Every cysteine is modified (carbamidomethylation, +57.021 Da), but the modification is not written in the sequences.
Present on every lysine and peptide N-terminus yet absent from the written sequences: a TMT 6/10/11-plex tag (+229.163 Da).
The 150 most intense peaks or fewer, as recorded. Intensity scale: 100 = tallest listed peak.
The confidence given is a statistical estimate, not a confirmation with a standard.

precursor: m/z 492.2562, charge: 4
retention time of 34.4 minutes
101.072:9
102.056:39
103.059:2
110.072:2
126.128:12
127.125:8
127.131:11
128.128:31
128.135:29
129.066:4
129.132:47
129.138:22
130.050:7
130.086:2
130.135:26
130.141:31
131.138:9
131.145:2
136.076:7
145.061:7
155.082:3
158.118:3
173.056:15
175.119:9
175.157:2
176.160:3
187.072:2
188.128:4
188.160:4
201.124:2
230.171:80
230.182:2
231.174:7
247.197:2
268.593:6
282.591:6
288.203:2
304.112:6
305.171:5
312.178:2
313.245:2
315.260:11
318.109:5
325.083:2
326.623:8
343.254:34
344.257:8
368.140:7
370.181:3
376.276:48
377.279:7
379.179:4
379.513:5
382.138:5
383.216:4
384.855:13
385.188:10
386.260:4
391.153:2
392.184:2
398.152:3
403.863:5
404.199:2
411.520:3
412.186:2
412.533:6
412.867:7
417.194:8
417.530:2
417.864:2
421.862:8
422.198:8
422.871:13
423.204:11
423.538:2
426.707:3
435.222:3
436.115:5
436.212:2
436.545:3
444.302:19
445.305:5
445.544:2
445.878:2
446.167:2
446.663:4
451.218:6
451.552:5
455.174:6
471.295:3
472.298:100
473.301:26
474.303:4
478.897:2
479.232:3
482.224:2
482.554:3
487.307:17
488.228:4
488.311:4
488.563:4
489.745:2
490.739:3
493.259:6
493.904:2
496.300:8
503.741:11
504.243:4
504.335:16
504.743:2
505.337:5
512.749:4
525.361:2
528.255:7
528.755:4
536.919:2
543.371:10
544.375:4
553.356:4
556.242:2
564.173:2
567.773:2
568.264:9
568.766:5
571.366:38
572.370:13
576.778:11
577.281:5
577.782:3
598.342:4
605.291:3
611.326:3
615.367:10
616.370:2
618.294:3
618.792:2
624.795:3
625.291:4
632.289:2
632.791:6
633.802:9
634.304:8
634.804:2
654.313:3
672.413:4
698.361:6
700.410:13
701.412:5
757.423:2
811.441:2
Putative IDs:
  LEVEGGPGEQAQQK with a calcium ion in place of two protons (+37.947 Da); the site is not settled | 0.90
Organism: Mus musculus
Fragment matches:
  472.298 b2
  230.171 intact tag
  376.276 y1
  129.132 tag reporter
  102.056 immonium E
  571.366 b3
  343.254 b1
  128.128 tag reporter
  130.141 tag reporter
  128.135 tag reporter
  473.301 b2 isotope
  130.135 tag reporter
  129.138 tag reporter
  444.302 a2
  487.307 y2-NH3
  504.335 y2
  700.410 b4
  572.370 b3 isotope
  126.128 tag reporter
  127.131 tag reporter
  576.778 y8^2+
  315.260 a1
  543.371 a3
  615.367 y3-NH3
  131.138 tag reporter
  633.802 y10^2+
  568.264 y8-NH3^2+
  101.072 immonium Q
  634.304 y10^2+ isotope
  344.257 b1 isotope
  127.125 tag reporter
  528.255 y7^2+
  377.279 y1 isotope
  231.174 intact tag isotope
  445.305 a2 isotope
  577.281 y8^2+ isotope
  701.412 b4 isotope
  505.337 y2 isotope
  568.766 y8-NH3^2+ isotope
  544.375 a3 isotope
  625.291 y10-NH3^2+
  474.303 b2 2nd isotope
  488.311 y2-NH3 isotope
  672.413 a4
  528.755 y7^2+ isotope
  553.356 b3-H2O
  624.795 y10-H2O^2+
  577.782 y8^2+ 2nd isotope
  155.082 GP internal
  605.291 y9^2+
  757.423 b5
  616.370 y3-NH3 isotope
  103.059 immonium E isotope
  567.773 y8-H2O^2+
  131.145 tag reporter
  634.804 y10^2+ 2nd isotope
  187.072 EG internal

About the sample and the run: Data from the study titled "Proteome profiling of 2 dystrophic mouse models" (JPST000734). Material from Mus musculus was analysed. Sample conditions: strain: C57BL/6 background; material: tibialis anterior muscle; health: mixed: healthy and Duchenne muscular dystrophy models; multiplexed genotypes: wild type, mdx, mdx52 (3 mice each); fraction: IEF fraction 32. Digest: trypsin. Instrument and fragmentation method: Q Exactive, HCD.